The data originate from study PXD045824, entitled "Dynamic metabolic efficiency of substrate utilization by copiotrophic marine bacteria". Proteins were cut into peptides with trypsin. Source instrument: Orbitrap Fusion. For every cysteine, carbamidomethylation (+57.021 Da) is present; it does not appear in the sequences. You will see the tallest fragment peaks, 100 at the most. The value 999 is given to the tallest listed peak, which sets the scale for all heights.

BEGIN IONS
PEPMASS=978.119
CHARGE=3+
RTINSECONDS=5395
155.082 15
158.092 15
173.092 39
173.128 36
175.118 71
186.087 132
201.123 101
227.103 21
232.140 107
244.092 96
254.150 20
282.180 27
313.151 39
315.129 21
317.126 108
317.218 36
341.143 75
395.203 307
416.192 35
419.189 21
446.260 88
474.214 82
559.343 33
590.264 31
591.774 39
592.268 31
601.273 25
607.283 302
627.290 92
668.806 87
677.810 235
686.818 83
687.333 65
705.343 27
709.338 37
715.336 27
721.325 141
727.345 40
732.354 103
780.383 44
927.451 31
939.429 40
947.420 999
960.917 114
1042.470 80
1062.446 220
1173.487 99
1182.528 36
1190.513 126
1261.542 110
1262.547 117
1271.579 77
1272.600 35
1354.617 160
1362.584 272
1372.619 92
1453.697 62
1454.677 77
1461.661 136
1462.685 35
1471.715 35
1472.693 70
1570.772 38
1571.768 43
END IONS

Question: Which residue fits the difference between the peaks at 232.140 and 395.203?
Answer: A difference of 163.063 is observed; it matches tyrosine (Y), residue mass 163.063.

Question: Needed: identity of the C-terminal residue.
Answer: Arginine (R)

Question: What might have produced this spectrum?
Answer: ANMVVGHAFDGTATVVTAQDPENPDYGR [99%]

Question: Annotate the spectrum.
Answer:
* 947.420 = y8
* 395.203 = y3
* 607.283 = y5
* 1362.584 = y12
* 677.810 = b14-18^2
* 1062.446 = y9
* 1354.617 = b14-18
* 721.325 = y6
* 1461.661 = y13
* 186.087 = b2
* 1190.513 = y10
* 1262.547 = y11 iso1
* 1261.542 = y11
* 317.126 = b3
* 232.140 = y2
* 201.123 = internal TV
* 1173.487 = y10-17
* 244.092 = internal QD
* 627.290 = b13-18^2
* 1372.619 = b14
* 686.818 = b14^2
* 474.214 = y8^2
* 1042.470 = b10
* 1454.677 = b15-17
* 1271.579 = b13
* 341.143 = internal QDP
* 175.118 = y1
* 1453.697 = b15-18
* 780.383 = b8
* 1571.768 = b16 iso1
* 727.345 = b15-18^2
* 173.092 = internal TA
* 591.774 = b12-18^2
* 1570.772 = b16
* 709.338 = b7
* 1182.528 = b12-18
* 173.128 = internal TV-28
* 416.192 = b4
* 1471.715 = b15
* 590.264 = y5-17
* 927.451 = b9
* 592.268 = b12-17^2
* 315.129 = internal AQD
* 227.103 = internal PE
* 155.082 = internal TA-18
* 158.092 = a2

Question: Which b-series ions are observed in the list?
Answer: b2, b3, b4, b7, b8, b9, b10, b13, b14, b15 and b16.